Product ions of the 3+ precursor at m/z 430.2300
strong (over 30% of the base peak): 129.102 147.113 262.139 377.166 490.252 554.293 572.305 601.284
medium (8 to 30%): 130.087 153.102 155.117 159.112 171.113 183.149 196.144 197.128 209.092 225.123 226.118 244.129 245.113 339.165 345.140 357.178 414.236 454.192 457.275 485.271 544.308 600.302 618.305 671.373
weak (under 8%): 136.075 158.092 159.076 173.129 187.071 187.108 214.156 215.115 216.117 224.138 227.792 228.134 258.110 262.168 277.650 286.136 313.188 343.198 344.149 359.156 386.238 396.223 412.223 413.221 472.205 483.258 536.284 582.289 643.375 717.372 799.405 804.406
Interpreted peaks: 147.113 y1 +K; 262.139 y2 +D; 377.166 y3 +D; 490.252 y4 +L; 618.305 y5 +Q; 717.372 y6 +V; 804.406 y7 +S; 343.198 b3 +KVD; 414.236 b4 +A; 485.271 b5 +A; 572.305 b6 +S; 671.373 b7 +V; 129.102 y1-H2O; 130.087 y1-NH3; 244.129 y2-H2O; 245.113 y2-NH3; 359.156 y3-H2O; 600.302 y5-H2O; 601.284 y5-NH3; 396.223 b4-H2O; 554.293 b6-H2O; 277.650 b6-H2O++; 386.238 a4; 457.275 a5; 544.308 a6; 643.375 a7; 159.076 int AS; 159.112 int SV-CO; 187.071 int DA; 187.108 int SV; 228.134 int VQ; 258.110 int DAA; 345.140 int DAAS; 357.178 int QLD; 472.205 int QLDD
Peptide: KVDAASVQLDDK
ID confidence: confident
Mods: none | Elemental formula: C54H93N15O21 | Precursor mass error: +0.9 ppm | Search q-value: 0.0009 | Taxon: Escherichia coli | Observed mass: 1287.668 Da | Order not fixed by the main ion series: K1-D3

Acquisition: Sample: Escherichia coli. Recorded for this sample: strain: JW0336 (Keio collection, lacI deletion); material: affinity-purified Pdu microcompartments; treatment: L-arabinose induction; dose: 0.4% L-arabinose; time: 1 h induction; medium: M9 minimal medium with 0.2% glucose; extract: SDS-PAGE gel band tryptic digest; method: nanoLC C18, solariX XR FT-ICR, HCD MS/MS. Proteolytic enzyme: trypsin. Acquired with HCD fragmentation.